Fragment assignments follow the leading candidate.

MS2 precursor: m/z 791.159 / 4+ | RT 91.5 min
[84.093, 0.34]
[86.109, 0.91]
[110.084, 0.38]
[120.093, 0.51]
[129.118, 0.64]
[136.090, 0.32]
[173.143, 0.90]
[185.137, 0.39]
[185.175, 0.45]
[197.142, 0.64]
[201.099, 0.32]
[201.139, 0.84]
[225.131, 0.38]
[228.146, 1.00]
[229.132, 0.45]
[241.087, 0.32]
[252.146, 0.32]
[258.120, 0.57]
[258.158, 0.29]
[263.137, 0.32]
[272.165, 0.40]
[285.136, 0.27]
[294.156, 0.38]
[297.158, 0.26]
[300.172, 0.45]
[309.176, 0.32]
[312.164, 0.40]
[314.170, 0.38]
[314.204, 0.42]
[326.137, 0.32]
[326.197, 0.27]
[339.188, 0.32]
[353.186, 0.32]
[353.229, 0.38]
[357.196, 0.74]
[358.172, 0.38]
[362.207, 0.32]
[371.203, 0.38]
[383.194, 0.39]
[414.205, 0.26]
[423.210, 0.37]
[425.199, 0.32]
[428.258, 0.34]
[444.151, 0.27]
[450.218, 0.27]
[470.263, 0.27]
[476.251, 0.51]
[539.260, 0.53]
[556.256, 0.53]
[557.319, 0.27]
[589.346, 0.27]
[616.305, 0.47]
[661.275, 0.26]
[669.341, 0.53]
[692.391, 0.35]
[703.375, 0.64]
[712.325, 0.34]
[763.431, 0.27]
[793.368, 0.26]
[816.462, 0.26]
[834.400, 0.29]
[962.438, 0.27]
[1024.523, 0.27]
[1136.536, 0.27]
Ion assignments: 362.207 -> y3, 476.251 -> y4, 589.346 -> y5, 703.375 -> y6, 834.400 -> y7, 962.438 -> y8, 1136.536 -> y10, 272.165 -> b3, 383.194 -> b4-H2O
ID: SLAEINSTIMVIVQEINAVSSQMNLNSQK [strong, 90%]
Molecular formula: C133H229N37O47S2; Calculated mass: 3160.6108 Da; Matched intensity: 13%; Cleavages seen: 8 of 28; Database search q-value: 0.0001; Precursor neutral mass: 3160.607 Da

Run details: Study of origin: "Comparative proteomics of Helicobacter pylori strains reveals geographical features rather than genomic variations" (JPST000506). Conditions of this sample: organism: Helicobacter pylori. The proteins had been digested by trypsin.